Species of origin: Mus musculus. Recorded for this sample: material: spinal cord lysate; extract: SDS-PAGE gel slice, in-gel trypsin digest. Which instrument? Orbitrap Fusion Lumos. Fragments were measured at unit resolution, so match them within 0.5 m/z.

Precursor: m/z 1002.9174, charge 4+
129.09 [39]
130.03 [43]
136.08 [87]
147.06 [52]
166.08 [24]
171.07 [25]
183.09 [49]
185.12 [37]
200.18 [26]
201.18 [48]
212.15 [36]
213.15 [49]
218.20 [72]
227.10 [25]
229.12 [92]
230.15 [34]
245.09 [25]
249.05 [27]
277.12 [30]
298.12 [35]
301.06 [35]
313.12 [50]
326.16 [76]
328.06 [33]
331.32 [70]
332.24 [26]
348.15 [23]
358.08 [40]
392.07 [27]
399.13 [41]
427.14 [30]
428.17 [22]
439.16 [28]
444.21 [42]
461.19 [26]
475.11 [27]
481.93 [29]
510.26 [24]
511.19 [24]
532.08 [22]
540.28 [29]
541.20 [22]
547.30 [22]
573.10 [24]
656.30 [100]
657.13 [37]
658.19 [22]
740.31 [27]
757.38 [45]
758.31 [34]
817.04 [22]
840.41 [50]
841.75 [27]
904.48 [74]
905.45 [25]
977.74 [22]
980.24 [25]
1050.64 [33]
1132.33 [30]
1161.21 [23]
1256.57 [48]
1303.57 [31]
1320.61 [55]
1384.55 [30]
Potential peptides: unknown
Observed mass: 4007.640 Da